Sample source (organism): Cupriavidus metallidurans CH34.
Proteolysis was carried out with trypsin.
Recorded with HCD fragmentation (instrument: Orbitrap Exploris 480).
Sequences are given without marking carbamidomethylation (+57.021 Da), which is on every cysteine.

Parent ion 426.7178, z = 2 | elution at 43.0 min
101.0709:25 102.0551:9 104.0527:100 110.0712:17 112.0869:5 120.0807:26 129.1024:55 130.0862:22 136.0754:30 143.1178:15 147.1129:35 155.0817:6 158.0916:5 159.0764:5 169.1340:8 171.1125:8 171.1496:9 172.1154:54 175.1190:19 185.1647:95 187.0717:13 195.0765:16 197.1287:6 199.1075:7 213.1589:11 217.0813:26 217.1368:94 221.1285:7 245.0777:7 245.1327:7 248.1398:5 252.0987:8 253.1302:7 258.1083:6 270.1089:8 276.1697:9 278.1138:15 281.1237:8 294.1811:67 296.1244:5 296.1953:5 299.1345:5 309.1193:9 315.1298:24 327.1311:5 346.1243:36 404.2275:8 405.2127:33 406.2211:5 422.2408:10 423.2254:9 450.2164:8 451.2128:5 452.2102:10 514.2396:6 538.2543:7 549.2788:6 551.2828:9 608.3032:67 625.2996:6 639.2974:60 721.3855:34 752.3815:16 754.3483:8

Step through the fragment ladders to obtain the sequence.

The precursor at m/z 426.7178 with charge 2+ has a neutral mass of 851.421 Da.

The y series is read from the C-terminus and starts from water plus a proton (19.018):
y1 147.1129: +128.0951 = K
y2 294.1811: +147.0682 = F
y3 422.2408: +128.0597 = Q
y4 551.2828: +129.0420 = E
y5 608.3032: +57.0204 = G
y6 721.3855: +113.0823 = L/I
From the final y ion to the whole peptide (MH+): 131.04 = M

The peptide in the match is MLGEQFK, at 851.421 Da by calculation. Telling L from I takes more than these masses.

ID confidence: 99%
Ion assignments:
* 147.1129 = y1+
* 294.1811 = y2+
* 422.2408 = y3+
* 551.2828 = y4+
* 608.3032 = y5+
* 721.3855 = y6+
* 245.1327 = b2+
* 129.1024 = y1-H2O+
* 130.0862 = y1-NH3+
* 276.1697 = y2-H2O+
* 404.2275 = y3-H2O+
* 405.2127 = y3-NH3+
* 217.1368 = a2+
* 315.1298 = int GEQ
* 101.0709 = Imm-Q
* 102.0551 = Imm-E
* 104.0527 = Imm-M
* 120.0807 = Imm-F